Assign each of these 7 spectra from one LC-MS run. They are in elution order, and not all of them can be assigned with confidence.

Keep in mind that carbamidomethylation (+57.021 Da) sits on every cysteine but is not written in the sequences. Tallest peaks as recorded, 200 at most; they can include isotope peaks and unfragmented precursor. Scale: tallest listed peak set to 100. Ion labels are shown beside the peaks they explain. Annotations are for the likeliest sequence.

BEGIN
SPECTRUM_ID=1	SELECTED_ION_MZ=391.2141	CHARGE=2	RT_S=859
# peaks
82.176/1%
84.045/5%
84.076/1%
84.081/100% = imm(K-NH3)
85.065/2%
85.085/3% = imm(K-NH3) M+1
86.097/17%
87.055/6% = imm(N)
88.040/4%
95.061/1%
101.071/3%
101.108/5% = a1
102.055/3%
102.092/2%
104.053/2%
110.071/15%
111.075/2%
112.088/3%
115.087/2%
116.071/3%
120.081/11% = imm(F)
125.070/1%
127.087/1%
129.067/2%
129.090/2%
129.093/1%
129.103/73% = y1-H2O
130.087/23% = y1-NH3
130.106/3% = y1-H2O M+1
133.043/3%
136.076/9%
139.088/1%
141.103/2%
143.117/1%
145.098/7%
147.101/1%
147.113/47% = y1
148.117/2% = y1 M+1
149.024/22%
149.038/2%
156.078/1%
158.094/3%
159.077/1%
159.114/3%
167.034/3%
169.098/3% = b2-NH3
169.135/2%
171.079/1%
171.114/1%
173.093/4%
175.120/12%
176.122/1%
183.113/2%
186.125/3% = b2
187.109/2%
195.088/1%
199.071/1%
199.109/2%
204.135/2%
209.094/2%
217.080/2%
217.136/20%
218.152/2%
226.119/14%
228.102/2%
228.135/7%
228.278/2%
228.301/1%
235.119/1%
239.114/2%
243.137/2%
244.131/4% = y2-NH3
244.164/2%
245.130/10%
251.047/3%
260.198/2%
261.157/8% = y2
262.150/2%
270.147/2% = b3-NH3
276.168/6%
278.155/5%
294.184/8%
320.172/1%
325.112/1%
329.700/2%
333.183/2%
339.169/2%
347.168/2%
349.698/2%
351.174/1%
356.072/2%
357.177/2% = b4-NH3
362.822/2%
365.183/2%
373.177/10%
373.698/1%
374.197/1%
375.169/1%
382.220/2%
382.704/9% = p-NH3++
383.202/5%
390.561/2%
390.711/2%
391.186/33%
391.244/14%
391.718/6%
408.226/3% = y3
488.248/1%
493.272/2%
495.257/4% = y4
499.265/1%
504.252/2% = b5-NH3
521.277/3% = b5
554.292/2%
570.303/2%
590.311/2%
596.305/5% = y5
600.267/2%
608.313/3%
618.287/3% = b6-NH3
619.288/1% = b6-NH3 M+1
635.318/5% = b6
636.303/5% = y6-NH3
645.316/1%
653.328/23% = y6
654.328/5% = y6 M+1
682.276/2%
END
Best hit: KGTSFNK
Assignment confidence: very strong
Molecular formula: C34H56N10O11 | Precursor mass error: +0.8 ppm | Explained intensity: 49%

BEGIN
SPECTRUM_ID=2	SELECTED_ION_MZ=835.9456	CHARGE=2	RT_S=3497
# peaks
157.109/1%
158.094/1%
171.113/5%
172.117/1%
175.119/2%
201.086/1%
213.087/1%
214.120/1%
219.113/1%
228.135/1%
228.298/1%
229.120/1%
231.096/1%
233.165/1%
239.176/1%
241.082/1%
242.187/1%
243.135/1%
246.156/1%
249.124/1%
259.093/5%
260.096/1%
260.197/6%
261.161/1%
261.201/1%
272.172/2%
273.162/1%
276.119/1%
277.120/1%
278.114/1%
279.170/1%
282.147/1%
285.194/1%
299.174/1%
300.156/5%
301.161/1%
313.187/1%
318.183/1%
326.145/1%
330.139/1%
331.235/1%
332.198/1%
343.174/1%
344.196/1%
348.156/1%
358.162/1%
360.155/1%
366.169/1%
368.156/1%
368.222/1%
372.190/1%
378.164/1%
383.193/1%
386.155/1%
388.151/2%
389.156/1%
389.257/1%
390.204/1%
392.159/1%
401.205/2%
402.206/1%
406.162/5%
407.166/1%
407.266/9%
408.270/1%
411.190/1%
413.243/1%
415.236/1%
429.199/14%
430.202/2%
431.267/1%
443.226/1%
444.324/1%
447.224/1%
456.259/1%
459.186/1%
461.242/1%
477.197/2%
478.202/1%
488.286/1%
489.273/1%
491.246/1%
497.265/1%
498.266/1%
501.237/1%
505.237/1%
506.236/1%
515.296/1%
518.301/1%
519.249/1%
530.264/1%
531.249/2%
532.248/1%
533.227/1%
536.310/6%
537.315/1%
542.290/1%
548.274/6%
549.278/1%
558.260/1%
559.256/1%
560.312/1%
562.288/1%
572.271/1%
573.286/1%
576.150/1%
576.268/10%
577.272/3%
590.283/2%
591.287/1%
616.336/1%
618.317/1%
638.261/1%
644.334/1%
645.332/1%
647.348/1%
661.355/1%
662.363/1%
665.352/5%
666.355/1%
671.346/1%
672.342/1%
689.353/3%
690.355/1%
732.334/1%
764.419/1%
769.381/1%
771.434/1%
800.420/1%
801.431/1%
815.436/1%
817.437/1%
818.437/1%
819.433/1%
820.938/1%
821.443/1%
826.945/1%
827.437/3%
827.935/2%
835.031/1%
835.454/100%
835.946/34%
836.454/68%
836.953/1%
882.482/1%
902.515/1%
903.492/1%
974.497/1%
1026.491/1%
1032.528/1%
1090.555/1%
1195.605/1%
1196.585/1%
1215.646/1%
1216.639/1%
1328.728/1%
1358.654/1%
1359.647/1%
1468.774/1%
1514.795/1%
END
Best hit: no reliable match

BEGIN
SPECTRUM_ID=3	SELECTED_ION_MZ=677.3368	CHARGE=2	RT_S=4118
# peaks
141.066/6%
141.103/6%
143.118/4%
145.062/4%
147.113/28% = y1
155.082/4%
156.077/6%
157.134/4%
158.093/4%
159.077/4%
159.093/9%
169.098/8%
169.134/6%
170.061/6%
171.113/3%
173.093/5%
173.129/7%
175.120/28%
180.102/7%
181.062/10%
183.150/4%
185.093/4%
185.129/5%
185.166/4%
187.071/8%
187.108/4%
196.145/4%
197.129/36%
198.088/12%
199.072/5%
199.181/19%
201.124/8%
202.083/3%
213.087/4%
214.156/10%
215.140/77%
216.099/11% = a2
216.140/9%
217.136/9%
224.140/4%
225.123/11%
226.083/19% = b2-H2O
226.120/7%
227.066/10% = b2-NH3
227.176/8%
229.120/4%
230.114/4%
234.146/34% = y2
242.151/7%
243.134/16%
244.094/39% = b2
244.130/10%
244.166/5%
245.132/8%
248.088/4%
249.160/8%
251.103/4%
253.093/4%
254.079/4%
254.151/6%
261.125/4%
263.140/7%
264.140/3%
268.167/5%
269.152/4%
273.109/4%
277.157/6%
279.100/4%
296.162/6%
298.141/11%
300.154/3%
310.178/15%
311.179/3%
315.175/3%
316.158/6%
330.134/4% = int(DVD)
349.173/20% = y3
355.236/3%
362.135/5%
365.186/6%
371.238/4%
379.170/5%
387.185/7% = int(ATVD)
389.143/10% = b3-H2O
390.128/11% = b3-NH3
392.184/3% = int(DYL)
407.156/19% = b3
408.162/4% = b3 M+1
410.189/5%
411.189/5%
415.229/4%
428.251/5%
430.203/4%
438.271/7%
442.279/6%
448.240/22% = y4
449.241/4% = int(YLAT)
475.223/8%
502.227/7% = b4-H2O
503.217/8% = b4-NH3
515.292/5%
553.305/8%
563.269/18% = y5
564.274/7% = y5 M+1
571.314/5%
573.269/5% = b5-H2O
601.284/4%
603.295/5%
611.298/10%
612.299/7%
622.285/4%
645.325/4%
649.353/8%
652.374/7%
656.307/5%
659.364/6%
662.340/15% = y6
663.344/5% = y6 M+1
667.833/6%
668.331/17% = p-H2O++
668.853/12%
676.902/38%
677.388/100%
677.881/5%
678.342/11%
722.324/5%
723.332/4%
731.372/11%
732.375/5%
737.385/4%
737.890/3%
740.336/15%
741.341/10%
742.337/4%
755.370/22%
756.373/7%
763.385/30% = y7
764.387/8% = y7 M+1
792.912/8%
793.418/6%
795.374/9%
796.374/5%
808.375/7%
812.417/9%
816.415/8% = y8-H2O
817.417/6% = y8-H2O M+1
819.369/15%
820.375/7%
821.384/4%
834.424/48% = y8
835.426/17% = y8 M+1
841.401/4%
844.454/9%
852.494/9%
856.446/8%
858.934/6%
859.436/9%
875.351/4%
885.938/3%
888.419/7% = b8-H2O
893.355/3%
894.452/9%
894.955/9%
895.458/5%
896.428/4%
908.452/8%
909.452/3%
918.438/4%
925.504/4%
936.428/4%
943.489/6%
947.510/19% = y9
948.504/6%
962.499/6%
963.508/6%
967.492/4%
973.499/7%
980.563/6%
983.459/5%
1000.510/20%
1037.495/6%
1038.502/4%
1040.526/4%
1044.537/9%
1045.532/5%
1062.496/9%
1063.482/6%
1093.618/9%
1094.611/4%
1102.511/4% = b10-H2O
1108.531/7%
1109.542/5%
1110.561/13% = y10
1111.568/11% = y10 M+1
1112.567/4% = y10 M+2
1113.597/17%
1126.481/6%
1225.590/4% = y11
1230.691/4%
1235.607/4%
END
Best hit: QDYLATVDVDSK
Assignment confidence: strong
Molecular formula: C58H92N14O23 | Precursor mass error: +9.6 ppm | Explained intensity: 28%
Likely co-fragmented peptide: QLLGSGEVEAPVR/2 at m/z 677.87, with y1 175.120, b2 242.151, b3 355.236, y4 442.279, y9 943.489, y10 1000.510, y11 1113.597

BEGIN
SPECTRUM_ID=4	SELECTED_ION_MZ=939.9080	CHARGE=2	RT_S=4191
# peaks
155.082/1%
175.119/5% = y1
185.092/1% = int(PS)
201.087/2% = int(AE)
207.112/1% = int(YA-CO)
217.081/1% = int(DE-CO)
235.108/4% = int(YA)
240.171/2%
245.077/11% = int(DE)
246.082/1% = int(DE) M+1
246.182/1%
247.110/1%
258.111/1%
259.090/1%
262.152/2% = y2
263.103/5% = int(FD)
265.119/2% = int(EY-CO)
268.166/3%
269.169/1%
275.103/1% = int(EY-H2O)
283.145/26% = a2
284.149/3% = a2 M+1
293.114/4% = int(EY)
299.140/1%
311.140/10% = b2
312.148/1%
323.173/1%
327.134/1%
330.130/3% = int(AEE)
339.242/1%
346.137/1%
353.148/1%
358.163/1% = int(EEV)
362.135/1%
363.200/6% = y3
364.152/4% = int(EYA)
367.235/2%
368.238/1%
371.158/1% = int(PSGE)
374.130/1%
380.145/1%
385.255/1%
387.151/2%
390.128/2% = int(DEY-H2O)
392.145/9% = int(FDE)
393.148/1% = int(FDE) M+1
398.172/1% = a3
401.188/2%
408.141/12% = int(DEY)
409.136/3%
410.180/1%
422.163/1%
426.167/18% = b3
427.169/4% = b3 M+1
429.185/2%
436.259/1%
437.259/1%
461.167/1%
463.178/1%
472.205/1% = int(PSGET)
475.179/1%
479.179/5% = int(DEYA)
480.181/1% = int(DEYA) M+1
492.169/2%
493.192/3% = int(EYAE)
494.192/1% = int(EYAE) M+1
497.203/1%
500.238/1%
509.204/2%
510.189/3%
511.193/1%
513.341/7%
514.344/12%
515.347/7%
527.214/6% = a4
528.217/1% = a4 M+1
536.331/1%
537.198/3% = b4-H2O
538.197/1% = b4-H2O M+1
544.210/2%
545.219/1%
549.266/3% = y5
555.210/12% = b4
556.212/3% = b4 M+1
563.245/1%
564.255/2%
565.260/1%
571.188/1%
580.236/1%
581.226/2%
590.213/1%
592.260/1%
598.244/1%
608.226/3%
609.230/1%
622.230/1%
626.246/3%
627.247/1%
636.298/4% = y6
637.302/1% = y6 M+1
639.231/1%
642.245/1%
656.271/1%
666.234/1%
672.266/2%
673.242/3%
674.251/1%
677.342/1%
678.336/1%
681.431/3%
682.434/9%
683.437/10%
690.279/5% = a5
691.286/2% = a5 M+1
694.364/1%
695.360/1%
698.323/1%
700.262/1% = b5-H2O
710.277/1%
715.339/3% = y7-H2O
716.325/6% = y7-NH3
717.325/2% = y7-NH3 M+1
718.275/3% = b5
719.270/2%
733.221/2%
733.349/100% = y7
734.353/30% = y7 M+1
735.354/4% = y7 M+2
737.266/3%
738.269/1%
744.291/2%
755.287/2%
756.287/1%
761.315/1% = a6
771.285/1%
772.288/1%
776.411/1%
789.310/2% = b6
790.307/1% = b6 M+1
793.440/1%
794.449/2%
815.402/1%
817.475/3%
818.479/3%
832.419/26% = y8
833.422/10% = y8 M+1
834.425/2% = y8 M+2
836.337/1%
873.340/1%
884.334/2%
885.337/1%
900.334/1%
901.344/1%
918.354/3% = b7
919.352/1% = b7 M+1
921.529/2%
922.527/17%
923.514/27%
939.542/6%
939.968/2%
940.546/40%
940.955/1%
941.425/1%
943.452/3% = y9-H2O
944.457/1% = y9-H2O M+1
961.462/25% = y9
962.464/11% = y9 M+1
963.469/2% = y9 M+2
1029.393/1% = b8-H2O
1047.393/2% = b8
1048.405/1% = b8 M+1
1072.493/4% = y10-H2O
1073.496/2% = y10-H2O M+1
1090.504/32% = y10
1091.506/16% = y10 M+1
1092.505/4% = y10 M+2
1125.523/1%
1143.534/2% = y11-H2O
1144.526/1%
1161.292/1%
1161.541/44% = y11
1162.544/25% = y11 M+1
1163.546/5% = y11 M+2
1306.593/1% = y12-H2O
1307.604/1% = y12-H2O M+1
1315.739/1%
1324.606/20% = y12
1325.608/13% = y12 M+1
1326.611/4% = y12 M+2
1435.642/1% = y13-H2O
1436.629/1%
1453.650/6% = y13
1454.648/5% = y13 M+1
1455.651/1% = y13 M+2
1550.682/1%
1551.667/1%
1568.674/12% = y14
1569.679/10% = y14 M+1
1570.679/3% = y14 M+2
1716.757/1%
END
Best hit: YFDEYAEEVPSGETSR
Assignment confidence: very strong
Molecular formula: C82H115N19O32 | Precursor mass error: +3.1 ppm | Explained intensity: 70%

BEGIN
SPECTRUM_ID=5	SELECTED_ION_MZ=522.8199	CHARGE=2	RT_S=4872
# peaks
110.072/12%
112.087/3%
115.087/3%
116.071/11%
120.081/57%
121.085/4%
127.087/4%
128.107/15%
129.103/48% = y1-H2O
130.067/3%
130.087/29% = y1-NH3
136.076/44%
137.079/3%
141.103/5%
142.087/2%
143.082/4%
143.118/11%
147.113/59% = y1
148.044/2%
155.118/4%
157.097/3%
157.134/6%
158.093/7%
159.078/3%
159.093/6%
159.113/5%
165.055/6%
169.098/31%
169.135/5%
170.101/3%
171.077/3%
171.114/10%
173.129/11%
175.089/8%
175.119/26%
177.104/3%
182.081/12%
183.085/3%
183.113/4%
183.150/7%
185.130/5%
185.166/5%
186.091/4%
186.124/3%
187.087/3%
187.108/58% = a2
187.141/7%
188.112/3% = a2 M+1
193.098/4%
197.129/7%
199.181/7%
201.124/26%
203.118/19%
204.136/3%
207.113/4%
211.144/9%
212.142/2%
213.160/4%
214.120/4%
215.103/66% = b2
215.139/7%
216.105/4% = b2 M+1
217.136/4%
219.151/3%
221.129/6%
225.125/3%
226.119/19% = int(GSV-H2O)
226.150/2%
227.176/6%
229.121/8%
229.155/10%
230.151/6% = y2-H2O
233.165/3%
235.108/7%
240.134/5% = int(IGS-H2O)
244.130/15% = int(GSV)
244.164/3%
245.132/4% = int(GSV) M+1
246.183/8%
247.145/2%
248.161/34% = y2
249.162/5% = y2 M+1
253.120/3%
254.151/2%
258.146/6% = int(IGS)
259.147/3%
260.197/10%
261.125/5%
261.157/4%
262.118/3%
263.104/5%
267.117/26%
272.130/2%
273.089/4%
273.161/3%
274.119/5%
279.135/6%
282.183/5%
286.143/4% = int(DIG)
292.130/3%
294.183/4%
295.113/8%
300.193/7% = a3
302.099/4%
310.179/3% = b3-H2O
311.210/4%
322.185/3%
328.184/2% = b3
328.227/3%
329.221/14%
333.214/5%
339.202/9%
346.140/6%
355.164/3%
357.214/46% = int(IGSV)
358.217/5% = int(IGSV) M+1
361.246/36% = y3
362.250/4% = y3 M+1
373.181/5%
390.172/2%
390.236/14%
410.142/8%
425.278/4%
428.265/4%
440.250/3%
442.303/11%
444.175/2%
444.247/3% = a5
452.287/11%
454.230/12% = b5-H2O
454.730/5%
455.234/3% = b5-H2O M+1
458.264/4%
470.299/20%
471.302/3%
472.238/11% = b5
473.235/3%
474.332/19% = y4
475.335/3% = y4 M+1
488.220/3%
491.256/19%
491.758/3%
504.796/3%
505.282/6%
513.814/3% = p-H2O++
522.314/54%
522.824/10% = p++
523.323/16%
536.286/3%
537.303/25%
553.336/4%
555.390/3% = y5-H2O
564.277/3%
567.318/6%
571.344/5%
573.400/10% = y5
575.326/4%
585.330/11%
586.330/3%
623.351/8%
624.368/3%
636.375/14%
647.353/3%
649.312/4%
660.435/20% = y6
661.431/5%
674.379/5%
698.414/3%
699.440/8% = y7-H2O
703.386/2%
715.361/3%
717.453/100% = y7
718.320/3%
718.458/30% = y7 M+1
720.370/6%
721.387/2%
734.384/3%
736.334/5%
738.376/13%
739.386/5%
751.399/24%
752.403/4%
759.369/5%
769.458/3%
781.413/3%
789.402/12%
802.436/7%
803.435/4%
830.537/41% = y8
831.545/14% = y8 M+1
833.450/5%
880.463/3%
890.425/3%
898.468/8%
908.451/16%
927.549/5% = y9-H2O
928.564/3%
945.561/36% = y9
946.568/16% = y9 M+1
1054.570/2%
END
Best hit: VDIGSVIITK
Assignment confidence: very strong
Molecular formula: C47H85N11O15 | Precursor mass error: +2.5 ppm | Explained intensity: 42%
Likely co-fragmented peptide: M(+15.99)FDVFGSVK/2 at m/z 523.26, with y2 246.183, b2 295.113, y3 333.214, y4 390.236, b3 410.142, y5 537.303, y6 636.375, y7 751.399, y8 898.468

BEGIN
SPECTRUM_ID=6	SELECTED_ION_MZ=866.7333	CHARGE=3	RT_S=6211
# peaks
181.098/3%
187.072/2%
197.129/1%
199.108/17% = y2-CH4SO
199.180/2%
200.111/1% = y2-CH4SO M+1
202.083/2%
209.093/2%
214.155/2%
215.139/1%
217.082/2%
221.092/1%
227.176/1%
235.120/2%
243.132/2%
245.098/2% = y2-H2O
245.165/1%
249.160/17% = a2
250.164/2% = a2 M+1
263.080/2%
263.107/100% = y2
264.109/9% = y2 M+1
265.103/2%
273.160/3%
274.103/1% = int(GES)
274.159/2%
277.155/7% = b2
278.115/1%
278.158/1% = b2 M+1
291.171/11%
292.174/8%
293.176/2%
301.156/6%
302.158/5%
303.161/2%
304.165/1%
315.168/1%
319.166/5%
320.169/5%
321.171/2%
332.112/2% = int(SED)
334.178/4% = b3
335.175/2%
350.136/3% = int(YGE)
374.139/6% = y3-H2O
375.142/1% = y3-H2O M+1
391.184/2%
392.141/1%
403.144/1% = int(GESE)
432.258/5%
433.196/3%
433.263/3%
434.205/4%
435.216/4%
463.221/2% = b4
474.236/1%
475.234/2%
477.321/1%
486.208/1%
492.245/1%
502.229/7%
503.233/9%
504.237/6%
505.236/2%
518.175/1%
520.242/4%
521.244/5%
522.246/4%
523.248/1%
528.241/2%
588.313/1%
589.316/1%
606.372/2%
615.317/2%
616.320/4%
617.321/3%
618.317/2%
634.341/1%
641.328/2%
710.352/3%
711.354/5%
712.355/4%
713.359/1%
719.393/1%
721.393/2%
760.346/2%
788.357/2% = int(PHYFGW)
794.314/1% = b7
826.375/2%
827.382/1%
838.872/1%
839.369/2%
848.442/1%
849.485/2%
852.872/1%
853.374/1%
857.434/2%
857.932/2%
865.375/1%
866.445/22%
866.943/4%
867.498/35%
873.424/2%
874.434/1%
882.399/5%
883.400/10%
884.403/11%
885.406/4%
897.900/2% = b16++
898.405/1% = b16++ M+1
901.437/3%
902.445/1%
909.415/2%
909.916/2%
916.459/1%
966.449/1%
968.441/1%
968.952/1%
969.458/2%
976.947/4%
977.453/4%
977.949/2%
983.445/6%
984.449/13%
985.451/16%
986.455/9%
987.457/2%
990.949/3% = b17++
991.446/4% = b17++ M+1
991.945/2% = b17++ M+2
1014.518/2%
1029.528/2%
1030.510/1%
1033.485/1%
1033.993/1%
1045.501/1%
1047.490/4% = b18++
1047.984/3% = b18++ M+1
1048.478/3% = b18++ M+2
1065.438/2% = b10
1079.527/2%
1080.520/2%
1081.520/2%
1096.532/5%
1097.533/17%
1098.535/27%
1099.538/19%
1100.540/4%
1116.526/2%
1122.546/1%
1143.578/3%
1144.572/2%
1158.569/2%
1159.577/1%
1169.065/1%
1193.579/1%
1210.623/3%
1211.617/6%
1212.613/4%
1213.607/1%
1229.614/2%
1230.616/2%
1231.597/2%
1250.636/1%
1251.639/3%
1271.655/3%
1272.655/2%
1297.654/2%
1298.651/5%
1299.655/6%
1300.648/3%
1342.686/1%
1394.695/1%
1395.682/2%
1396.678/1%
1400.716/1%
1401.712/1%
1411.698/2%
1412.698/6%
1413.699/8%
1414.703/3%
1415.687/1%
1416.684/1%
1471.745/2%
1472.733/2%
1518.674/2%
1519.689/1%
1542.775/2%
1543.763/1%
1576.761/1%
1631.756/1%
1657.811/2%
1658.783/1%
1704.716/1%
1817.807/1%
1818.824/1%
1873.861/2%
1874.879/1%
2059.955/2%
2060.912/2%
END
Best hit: IYGESEDAAEKPHYFGWLIEPM(+15.99)
Assignment confidence: strong
Molecular formula: C120H168N26O37S | Precursor mass error: -0.1 ppm | Explained intensity: 26%

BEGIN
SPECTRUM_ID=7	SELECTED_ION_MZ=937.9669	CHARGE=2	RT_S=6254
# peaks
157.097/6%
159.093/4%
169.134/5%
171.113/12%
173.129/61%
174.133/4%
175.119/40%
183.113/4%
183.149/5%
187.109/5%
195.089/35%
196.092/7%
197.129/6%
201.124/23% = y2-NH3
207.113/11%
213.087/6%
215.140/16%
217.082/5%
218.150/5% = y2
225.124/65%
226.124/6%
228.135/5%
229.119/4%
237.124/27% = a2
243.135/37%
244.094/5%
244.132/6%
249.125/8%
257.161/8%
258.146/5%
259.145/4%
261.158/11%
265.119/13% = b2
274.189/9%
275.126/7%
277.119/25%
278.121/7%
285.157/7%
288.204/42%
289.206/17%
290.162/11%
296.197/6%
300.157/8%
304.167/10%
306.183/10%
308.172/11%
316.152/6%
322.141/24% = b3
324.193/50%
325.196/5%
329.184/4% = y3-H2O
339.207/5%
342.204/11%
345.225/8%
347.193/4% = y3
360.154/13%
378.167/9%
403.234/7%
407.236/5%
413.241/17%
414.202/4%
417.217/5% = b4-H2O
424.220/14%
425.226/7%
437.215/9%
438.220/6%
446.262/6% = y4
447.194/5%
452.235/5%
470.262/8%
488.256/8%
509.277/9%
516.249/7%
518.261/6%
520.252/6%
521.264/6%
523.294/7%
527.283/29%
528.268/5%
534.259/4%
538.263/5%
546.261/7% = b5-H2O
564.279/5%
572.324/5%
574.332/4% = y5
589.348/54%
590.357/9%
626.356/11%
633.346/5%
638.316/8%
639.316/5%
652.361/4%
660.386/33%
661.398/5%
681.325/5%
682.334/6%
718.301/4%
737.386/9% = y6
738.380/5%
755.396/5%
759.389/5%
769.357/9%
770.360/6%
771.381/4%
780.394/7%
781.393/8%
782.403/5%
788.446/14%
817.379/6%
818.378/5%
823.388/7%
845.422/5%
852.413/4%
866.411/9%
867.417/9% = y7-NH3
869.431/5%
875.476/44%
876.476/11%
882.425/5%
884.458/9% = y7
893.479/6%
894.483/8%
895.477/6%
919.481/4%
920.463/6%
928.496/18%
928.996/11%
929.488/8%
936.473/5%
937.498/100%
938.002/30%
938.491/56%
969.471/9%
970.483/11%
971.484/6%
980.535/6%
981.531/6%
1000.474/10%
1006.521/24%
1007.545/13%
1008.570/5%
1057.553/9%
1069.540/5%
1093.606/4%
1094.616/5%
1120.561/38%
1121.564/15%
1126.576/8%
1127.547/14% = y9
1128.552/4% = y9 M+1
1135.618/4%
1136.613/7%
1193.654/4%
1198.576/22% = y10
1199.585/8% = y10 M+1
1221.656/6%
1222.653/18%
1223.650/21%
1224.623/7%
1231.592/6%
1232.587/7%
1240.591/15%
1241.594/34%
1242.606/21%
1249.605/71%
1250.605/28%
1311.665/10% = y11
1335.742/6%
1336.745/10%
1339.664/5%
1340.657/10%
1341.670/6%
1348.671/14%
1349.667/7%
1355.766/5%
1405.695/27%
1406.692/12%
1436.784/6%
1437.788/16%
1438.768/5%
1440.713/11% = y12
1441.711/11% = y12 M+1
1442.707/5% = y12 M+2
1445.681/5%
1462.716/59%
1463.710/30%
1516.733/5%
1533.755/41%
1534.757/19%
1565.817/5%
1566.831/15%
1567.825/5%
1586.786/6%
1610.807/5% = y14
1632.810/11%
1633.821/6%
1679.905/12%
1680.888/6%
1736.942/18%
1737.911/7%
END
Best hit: TYGLEIANEFYQVEAK
Assignment confidence: strong
Molecular formula: C86H127N19O28 | Precursor mass error: +5.0 ppm | Explained intensity: 10%
Likely co-fragmented peptide: HGLETLSQLIVYDDIR/2 at m/z 936.50, with y1 175.119, b2 195.089, y2 288.204, b3 308.172, y3 403.234, b4 437.215, y4 518.261, b5 538.263, y5 681.325, b7 738.380, y6 780.394, y7 893.479, y10 1221.656

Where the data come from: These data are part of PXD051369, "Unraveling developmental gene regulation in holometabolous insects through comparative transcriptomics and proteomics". Species of origin: Bombyx mori. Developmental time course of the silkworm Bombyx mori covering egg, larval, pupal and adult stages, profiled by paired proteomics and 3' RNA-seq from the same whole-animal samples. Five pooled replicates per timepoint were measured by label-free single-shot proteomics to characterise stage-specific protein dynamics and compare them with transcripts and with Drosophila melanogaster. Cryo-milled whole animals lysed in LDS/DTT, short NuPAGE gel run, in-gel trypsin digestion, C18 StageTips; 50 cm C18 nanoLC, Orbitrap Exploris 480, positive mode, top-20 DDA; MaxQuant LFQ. Sample details: material: whole animal; time: pupa, day 3 post-pupation; stage: pupa. The proteins were cleaved with trypsin. Mass spectrometer Orbitrap Exploris 480, fragmentation HCD.